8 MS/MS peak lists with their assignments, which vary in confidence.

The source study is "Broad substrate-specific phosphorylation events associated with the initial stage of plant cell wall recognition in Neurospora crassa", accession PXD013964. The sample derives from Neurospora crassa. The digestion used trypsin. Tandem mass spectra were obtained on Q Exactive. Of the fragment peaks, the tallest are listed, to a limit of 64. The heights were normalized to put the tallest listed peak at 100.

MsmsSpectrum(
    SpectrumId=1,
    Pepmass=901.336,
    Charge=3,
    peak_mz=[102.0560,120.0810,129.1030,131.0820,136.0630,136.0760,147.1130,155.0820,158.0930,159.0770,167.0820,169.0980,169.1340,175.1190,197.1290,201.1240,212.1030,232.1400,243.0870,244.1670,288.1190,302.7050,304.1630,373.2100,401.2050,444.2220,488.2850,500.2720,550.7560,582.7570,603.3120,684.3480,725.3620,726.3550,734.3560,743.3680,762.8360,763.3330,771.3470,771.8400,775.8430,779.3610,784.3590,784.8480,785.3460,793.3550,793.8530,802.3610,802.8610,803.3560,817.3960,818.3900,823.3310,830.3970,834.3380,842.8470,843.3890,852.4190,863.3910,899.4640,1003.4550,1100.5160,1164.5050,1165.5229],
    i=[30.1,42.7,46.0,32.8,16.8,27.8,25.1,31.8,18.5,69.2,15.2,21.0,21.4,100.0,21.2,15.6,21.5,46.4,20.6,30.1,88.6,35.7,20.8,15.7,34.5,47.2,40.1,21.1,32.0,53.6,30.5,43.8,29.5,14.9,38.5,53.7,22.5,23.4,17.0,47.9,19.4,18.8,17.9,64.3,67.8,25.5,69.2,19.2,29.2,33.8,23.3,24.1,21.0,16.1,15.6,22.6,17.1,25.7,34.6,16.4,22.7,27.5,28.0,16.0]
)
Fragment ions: 175.1190: y1 | 288.1190: b3 | 159.0770: b2 | 582.7570: y10++ | 488.2850: y4 | 734.3560: y6 | 863.3910: y7 | 401.2050: b4 | 131.0820: a2 | 550.7560: y10-CH4SO++ | 603.3120: y5 | 102.0560: immonium E | 1164.5050: y10 | 1003.4550: y9-CH4SO | 500.2720: b5 | 304.1630: y2 | 158.0930: y1-NH3 | 373.2100: a4
Possible peptides:
- SAEIVVDS[Phospho]DES[Phospho]DEPGM[Oxidation]EMDALER picked at isotope +2: 99%

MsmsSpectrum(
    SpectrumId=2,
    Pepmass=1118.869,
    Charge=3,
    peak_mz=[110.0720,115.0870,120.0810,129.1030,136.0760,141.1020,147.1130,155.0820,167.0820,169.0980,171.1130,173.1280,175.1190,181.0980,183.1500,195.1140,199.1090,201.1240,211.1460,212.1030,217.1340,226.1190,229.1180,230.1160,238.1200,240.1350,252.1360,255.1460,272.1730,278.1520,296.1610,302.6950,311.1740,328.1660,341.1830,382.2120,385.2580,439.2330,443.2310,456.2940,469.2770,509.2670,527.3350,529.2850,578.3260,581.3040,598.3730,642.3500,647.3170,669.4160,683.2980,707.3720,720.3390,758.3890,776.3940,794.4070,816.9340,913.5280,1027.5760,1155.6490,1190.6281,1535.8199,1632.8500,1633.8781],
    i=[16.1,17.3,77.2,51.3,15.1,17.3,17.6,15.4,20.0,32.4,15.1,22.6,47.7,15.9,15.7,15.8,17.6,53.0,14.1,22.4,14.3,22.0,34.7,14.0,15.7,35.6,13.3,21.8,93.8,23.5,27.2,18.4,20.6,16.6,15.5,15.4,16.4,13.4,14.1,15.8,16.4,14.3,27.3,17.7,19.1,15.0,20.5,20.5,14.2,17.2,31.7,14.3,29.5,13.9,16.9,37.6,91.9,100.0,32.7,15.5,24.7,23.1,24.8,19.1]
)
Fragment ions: 913.5280: y9 | 272.1730: y2 | 816.9340: y15++ | 120.0810: immonium F | 201.1240: b2 | 175.1190: y1 | 794.4070: b9-H3PO4 | 1027.5760: y10 | 720.3390: int. PPTFYN | 527.3350: y5 | 296.1610: int. PPT | 1632.8500: y15 | 1190.6281: y11 | 278.1520: int. PPT-H2O | 1535.8199: y14 | 173.1280: a2 | 212.1030: int. NP | 255.1460: y2-NH3 | 598.3730: y6 | 199.1090: int. PT | 669.4160: y7 | 385.2580: y3 | 181.0980: int. PT-H2O | 456.2940: y4 | 195.1140: int. PP | 183.1500: int. IP-CO | 155.0820: int. PG | 136.0760: immonium Y | 171.1130: int. PT-CO | 509.2670: b6-H3PO4 | 707.3720: b8-H3PO4 | 211.1460: int. IP | 443.2310: int. FPPT | 230.1160: int. TQ | 252.1360: int. PGP
Possible peptides:
- SIAAS[Phospho]PPTSPGPTQSDFPPTFYNPFAAAAIPR picked at isotope +1: 40%
- SIAASPPTS[Phospho]PGPTQSDFPPTFYNPFAAAAIPR picked at isotope +1: 35%
- SIAASPPTSPGPTQS[Phospho]DFPPTFYNPFAAAAIPR picked at isotope +1: 10%
- SIAASPPT[Phospho]SPGPTQSDFPPTFYNPFAAAAIPR picked at isotope +1: 10%
Too few site-determining ions to place the modification firmly.

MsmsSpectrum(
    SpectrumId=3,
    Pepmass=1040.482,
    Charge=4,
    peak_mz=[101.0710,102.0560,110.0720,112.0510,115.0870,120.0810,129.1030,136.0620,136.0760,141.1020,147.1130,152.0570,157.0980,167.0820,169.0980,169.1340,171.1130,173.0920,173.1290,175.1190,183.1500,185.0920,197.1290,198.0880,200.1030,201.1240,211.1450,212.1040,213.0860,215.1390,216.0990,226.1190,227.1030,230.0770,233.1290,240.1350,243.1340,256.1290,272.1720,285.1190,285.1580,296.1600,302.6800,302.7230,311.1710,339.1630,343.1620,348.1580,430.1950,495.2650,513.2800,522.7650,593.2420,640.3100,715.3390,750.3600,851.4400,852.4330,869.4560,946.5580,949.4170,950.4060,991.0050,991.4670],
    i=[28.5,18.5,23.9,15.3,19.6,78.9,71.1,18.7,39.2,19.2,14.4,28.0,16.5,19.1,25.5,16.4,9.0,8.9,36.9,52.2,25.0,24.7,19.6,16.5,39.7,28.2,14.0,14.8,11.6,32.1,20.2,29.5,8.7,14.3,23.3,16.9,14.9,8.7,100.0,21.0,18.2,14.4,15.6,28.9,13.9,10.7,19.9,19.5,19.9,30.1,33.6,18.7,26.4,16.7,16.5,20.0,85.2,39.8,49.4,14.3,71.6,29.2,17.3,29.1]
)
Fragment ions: 272.1720: y2 | 851.4400: y9-H3PO4 | 120.0810: immonium F | 949.4170: y9 | 175.1190: y1 | 136.0760: immonium Y | 173.1290: a2 | 495.2650: y5-H3PO4 | 226.1190: int. APG | 101.0710: immonium Q | 201.1240: b2 | 593.2420: y5 | 110.0720: immonium H | 430.1950: b4 | 343.1620: int. LND | 348.1580: int. SPY | 285.1580: int. GGIG | 230.0770: int. DGG
Possible peptides:
- SLNDLDGGIGGFGFTGQHNPIAYNSPYSQSIPSTAPGS[Phospho]PR picked at isotope +2: 20%
- SLNDLDGGIGGFGFTGQHNPIAYNSPYSQSIPST[Phospho]APGSPR picked at isotope +2: 10%
- SLNDLDGGIGGFGFTGQHNPIAYNSPYSQSIPS[Phospho]TAPGSPR picked at isotope +2: 10%
- SLNDLDGGIGGFGFTGQHNPIAYNSPY[Phospho]SQSIPSTAPGSPR picked at isotope +2: 5%
Too few site-determining ions to place the modification firmly.

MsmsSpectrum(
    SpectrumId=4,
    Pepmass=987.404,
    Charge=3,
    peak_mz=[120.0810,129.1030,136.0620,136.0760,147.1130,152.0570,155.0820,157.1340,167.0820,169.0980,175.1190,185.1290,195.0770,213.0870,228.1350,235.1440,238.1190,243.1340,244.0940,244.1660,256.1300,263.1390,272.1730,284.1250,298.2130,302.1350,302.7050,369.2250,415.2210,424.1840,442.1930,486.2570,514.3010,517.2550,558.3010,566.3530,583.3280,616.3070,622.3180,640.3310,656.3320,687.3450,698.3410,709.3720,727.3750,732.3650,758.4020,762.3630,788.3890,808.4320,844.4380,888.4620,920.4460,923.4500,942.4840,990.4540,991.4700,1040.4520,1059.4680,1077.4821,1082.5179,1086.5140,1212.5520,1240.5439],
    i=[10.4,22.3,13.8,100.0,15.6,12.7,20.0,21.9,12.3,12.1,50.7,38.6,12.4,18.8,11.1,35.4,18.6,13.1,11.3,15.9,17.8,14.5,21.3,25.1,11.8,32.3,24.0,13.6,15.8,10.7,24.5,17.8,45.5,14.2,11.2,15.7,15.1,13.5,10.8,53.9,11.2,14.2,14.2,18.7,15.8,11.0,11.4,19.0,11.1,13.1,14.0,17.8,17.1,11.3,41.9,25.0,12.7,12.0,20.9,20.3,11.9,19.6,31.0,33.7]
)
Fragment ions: 136.0760: immonium Y | 175.1190: y1 | 514.3010: y4 | 942.4840: y8-H3PO4 | 1240.5439: b11 | 302.1350: int. TEA | 1212.5520: a11 | 284.1250: int. TEA-H2O | 990.4540: b9 | 442.1930: int. PGTAD | 1059.4680: b10-H2O | 1077.4821: b10 | 238.1190: int. PGT-H2O | 256.1300: int. PGT | 583.3280: y5-H3PO4 | 698.3410: y6-H3PO4 | 687.3450: b6 | 616.3070: b5 | 1040.4520: y8 | 788.3890: b7 | 120.0810: immonium F
Possible peptides:
- RTQTEATSDSYPGTADAS[Phospho]PFDS[Phospho]PLER picked at isotope +1: 85%

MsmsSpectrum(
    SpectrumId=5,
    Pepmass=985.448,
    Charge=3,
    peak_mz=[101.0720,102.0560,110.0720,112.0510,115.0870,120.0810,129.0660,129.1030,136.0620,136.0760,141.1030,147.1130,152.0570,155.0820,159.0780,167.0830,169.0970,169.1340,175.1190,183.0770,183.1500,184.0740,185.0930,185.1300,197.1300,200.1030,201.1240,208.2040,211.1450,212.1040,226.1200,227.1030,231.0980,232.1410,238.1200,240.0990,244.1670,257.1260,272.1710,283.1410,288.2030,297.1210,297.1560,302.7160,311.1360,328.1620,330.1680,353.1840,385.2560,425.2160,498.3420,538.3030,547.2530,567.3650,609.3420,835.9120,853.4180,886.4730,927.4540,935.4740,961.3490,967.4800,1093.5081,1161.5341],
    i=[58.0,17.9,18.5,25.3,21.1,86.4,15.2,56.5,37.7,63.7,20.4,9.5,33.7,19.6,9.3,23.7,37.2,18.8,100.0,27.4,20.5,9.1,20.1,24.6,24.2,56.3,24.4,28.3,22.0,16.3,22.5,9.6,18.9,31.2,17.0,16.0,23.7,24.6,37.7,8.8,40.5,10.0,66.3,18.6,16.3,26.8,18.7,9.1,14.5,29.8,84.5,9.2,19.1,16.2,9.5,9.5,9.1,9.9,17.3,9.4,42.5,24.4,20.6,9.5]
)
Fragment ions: 175.1190: y1 | 120.0810: immonium F | 498.3420: y4 | 297.1560: int. PAQ | 101.0720: immonium Q | 200.1030: b2 | 288.2030: y2 | 425.2160: int. PAQQ | 183.0770: b2-NH3 | 328.1620: b3 | 967.4800: y17-H3PO4++ | 311.1360: b3-NH3 | 567.3650: y5-H3PO4 | 853.4180: y7
Possible peptides:
- AQQANSSSFPAQQLAFQS[Phospho]QSTS[Phospho]PILR picked at isotope +2: 55%

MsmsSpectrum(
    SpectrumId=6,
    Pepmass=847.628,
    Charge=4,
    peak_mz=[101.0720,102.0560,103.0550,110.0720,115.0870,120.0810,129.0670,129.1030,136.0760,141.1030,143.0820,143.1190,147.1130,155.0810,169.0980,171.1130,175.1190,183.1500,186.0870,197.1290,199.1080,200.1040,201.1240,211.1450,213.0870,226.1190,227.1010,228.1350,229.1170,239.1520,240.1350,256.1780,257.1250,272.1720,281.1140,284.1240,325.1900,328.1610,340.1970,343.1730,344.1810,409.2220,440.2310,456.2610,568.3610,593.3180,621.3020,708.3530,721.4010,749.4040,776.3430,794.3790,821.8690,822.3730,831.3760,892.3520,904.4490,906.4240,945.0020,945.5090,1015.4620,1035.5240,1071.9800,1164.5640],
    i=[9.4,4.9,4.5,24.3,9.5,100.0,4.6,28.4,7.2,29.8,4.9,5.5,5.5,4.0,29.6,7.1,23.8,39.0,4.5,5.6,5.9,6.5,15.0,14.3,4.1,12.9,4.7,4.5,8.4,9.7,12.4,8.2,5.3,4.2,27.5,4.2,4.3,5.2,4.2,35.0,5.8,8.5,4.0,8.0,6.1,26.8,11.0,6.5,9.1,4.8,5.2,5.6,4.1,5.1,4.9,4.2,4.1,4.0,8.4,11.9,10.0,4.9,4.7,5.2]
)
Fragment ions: 141.1030: a2 | 169.0980: b2 | 593.3180: y5 | 110.0720: immonium H | 175.1190: y1 | 101.0720: immonium Q | 456.2610: y4 | 708.3530: y6 | 1164.5640: y10 | 822.3730: b22+++ | 831.3760: y21+++ | 102.0560: immonium E | 1035.5240: y9 | 272.1720: y2
Possible peptides:
- PAPIEEGSNT[Phospho]PGRQS[Phospho]PGHHIELVDDHPSPR picked at isotope +1: 50%
- PAPIEEGS[Phospho]NTPGRQS[Phospho]PGHHIELVDDHPSPR picked at isotope +1: 20%
- PAPIEEGS[Phospho]NT[Phospho]PGRQSPGHHIELVDDHPSPR picked at isotope +1: 15%
Too few site-determining ions to place the modification firmly.

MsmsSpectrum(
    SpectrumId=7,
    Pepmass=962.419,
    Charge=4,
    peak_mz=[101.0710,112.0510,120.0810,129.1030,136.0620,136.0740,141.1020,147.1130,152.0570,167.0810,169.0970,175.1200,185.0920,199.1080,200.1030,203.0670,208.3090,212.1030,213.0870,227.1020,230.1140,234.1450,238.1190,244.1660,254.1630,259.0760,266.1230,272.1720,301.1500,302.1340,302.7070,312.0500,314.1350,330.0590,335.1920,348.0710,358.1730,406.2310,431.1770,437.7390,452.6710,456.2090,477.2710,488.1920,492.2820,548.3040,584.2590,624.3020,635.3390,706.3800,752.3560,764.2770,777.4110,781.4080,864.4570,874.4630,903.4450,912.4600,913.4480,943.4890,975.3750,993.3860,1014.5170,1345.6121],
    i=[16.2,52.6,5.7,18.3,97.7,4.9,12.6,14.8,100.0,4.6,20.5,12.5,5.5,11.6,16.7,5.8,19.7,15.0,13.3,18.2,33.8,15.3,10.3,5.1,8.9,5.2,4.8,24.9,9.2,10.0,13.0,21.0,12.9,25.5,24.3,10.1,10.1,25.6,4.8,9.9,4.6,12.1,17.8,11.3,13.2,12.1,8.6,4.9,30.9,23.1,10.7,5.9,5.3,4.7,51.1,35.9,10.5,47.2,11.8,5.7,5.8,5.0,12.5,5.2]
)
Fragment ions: 874.4630: y10 | 230.1140: int. ASA | 635.3390: y7 | 406.2310: y4 | 335.1920: y3 | 706.3800: y8 | 129.1030: y1-H2O | 477.2710: y5 | 101.0710: immonium Q | 234.1450: y2 | 212.1030: int. ASA-H2O | 147.1130: y1 | 314.1350: int. PES | 1014.5170: y12-H3PO4 | 548.3040: y6 | 456.2090: int. PESAA | 358.1730: int. QTQ | 302.1340: b3 | 437.7390: y10++ | 301.1500: int. AQT | 764.2770: b7 | 975.3750: b10-H2O | 203.0670: b2 | 943.4890: y11-H3PO4 | 777.4110: y9 | 1345.6121: y15-H3PO4 | 993.3860: b10 | 431.1770: b4
Possible peptides:
- SDVEM[Oxidation]ADASAAQTPAPESAAQTQQTDDAS[Phospho]PAASAAATSK picked at isotope +2: 75%
- SDVEM[Oxidation]ADASAAQT[Phospho]PAPESAAQTQQTDDASPAASAAATSK picked at isotope +2: 5%
- SDVEM[Oxidation]ADAS[Phospho]AAQTPAPESAAQTQQTDDASPAASAAATSK picked at isotope +2: 5%
Too few site-determining ions to place the modification firmly.

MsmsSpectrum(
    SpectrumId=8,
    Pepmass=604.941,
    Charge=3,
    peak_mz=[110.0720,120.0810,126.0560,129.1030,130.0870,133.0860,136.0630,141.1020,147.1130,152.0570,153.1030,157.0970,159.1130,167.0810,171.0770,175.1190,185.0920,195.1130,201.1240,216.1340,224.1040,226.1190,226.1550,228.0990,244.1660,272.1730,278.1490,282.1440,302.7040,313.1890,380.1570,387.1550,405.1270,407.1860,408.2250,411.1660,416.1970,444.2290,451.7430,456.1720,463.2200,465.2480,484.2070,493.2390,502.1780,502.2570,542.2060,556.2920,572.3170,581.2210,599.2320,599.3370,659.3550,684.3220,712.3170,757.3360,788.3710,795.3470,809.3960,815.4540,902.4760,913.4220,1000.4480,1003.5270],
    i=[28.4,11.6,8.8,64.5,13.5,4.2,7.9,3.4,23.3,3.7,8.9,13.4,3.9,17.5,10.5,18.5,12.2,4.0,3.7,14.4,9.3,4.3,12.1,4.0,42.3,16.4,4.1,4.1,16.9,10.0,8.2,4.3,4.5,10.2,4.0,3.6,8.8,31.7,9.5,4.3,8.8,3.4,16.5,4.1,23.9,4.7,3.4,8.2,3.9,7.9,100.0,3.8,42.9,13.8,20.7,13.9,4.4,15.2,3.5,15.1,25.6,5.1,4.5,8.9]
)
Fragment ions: 599.2320: b6 | 129.1030: y1-H2O | 659.3550: y6-H3PO4 | 244.1660: y2 | 444.2290: y4-H3PO4 | 902.4760: y9-H3PO4 | 502.1780: int. PSSDD | 147.1130: y1 | 712.3170: b7 | 167.0810: int. PS-H2O | 484.2070: b5 | 795.3470: b8-H2O | 815.4540: y8-H3PO4 | 216.1340: int. SK | 757.3360: y6 | 684.3220: a7 | 130.0870: y1-NH3 | 157.0970: y3-H3PO4++ | 185.0920: int. PS | 226.1550: y2-H2O | 313.1890: y3-H3PO4 | 451.7430: y9-H3PO4++ | 1003.5270: y10-H3PO4 | 581.2210: b6-H2O | 913.4220: y8 | 1000.4480: y9 | 405.1270: int. SSDD | 387.1550: int. PSSD | 282.1440: b3 | 195.1130: b2 | 408.2250: y8-H3PO4++ | 411.1660: y3 | 809.3960: y16-H3PO4++ | 542.2060: y4
Possible peptides:
- PPSSDDITSGVSKMS[Phospho]PK: 99%
Peptide ends: one end was not made by the enzyme